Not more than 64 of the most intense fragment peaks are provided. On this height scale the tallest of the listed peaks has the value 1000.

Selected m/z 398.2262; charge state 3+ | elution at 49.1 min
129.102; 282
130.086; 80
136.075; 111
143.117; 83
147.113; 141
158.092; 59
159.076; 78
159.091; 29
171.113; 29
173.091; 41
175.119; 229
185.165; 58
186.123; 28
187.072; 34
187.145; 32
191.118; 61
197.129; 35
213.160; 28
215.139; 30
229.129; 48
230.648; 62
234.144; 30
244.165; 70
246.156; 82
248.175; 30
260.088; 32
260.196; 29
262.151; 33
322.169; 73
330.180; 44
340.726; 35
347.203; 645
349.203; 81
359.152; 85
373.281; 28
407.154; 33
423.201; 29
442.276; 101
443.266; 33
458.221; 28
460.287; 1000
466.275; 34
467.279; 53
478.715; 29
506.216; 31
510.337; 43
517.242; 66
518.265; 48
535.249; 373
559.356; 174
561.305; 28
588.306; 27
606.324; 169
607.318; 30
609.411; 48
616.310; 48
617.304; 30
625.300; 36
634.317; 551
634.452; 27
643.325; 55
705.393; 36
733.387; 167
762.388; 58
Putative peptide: KFSGDVVLTAR
Confidence: firm
Modifications: none
Calculated mass: 1191.6612 Da
Precursor mass error: -3.7 ppm
Share of listed intensity explained: 67%
Precursor neutral mass: 1191.657 Da
Order taken from the database: K1-D5
Marked peaks: [(460.287, "y4"), (347.203, "y3"), (634.317, "b6"), (535.249, "b5"), (175.119, "y1"), (559.356, "y5"), (606.324, "a6"), (733.387, "b7"), (442.276, "y4-18"), (246.156, "y2"), (517.242, "b5-18"), (230.648, "y4^2"), (158.092, "y1-17"), (185.165, "internal-VL-28"), (616.310, "b6-18"), (229.129, "y2-17"), (330.180, "y3-17"), (173.091, "internal-TA"), (705.393, "a7"), (197.129, "internal-LT-18"), (407.154, "internal-FSGD"), (187.145, "internal-LT-28"), (260.088, "internal-SGD"), (248.175, "a2"), (215.139, "internal-LT"), (213.160, "internal-VL")]

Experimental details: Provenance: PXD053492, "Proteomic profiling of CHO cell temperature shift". In terms of species, the sample is from Cricetulus griseus. The sample: strain: CHO-K1 (monoclonal antibody producing); material: cells; medium: SFM-II; treatment: 37 °C (no shift). The proteins had been digested by trypsin. How were the spectra acquired? On Orbitrap Eclipse, using HCD.